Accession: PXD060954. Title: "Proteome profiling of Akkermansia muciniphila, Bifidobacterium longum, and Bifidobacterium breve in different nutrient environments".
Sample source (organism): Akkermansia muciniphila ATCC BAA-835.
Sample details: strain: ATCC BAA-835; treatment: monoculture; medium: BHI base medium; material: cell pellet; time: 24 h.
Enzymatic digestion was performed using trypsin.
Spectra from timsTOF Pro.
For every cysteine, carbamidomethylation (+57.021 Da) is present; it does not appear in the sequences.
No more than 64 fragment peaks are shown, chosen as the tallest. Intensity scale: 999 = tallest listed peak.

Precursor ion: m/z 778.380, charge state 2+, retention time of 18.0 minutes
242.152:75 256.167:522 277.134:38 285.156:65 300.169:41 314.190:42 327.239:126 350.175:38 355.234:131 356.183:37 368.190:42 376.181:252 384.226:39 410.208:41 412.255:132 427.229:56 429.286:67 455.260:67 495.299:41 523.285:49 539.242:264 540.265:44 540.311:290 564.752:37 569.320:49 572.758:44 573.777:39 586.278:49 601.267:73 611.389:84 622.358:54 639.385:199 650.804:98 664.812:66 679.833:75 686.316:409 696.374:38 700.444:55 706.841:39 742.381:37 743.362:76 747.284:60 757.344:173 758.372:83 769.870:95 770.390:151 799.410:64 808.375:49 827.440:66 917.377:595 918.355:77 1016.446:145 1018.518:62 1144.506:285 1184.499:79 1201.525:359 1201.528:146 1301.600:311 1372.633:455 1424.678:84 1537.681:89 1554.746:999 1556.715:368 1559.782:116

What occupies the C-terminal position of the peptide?
K, that is, lysine.

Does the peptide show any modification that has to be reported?
Nope.

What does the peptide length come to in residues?
15 residues long.

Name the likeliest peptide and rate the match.
1. ALAVGQVCAFYDGGK [secure]

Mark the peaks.
b3 at 256.167; VGQ internal at 285.156; a4 at 327.239; b4 at 355.234; y4 at 376.181; VGQV internal at 384.226; b5 at 412.255; b6-NH3 at 523.285; y5 at 539.242; b6 at 540.311; y10^2 at 572.758; y11^2 at 601.267; a7 at 611.389; b7-NH3 at 622.358; b7 at 639.385; y12^2 at 650.804; y6 at 686.316; y7 at 757.344; p-NH3^2 at 769.870; b8 at 799.410; y8 at 917.377; y9 at 1016.446; y10 at 1144.506; y11-NH3 at 1184.499; y11 at 1201.528

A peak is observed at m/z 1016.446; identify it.
Identity of m/z 1016.446: y9 - the last 9 residues (VCAFYDGGK), charge 1+.

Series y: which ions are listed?
y4, y5, y6, y7, y8, y9, y10, y11 and y12.

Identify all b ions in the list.
b3, b4, b5, b6, b7 and b8.